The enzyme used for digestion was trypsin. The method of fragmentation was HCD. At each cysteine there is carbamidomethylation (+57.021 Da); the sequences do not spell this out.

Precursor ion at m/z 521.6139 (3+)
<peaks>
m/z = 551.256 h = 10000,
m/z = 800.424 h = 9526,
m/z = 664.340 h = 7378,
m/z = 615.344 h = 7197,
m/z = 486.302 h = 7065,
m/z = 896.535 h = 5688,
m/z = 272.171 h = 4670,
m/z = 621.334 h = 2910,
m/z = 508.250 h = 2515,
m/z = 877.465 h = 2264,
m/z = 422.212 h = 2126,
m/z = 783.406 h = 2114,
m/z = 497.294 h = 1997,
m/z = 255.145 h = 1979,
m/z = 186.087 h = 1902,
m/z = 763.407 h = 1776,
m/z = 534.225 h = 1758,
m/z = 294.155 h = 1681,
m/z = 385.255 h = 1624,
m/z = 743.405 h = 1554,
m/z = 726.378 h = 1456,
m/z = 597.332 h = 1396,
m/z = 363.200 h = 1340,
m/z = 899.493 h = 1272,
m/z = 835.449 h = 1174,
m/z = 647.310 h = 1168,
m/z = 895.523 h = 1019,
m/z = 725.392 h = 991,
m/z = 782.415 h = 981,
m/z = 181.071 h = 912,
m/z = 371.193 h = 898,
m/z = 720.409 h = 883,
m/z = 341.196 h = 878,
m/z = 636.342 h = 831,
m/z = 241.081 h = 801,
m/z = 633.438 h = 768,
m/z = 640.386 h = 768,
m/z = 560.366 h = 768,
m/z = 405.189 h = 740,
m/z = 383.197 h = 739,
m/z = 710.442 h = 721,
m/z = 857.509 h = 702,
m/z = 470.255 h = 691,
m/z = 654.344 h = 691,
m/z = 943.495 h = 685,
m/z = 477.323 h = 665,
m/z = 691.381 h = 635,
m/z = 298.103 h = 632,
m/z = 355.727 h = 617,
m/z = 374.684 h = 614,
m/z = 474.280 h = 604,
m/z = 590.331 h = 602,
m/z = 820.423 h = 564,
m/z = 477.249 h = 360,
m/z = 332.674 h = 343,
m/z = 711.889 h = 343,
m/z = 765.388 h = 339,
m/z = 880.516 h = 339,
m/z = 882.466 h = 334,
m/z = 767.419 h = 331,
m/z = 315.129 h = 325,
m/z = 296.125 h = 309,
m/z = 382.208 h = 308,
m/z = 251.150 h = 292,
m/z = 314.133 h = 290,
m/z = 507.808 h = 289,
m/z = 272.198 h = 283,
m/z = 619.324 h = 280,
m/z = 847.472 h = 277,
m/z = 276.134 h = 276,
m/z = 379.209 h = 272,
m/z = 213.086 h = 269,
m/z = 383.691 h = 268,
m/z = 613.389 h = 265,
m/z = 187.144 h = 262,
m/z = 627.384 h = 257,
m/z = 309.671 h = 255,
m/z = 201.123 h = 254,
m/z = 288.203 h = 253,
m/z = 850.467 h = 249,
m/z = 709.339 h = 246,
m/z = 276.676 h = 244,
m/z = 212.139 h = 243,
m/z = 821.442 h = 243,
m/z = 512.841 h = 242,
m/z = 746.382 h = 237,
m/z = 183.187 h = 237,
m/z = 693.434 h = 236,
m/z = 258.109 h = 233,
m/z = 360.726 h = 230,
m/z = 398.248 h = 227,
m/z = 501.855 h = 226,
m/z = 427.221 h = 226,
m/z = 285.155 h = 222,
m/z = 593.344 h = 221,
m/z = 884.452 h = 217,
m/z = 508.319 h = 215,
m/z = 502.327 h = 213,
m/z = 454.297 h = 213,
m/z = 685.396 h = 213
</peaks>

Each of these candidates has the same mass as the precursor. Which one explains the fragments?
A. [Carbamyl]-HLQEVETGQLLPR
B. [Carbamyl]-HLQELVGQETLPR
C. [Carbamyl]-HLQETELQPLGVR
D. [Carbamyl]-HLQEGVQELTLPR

Best fit: B
Matched b and y ion counts: 7 for A, 17 for B, 5 for C and 8 for D.

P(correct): 0.99
What each peak is: 181.071 b1; 186.087 int. GQ; 255.145 y2-NH3; 258.109 int. QE; 272.171 y2; 276.134 b4²⁺; 285.155 int. VGQ; 294.155 b2; 315.129 int. GQE; 332.674 b5²⁺; 363.200 y6-H2O²⁺; 371.193 int. LQE; 382.208 b6²⁺; 385.255 y3; 405.189 b3-NH3; 422.212 b3; 486.302 y4; 534.225 b4-NH3; 551.256 b4; 597.332 y5-H2O; 615.344 y5; 636.342 a5; 647.310 b5-NH3; 664.340 b5; 725.392 y6-H2O; 726.378 y6-NH3; 743.405 y6; 746.382 b6-NH3; 763.407 b6; 782.415 y7-H2O; 800.424 y7; 820.423 b7; 882.466 y8-NH3; 899.493 y8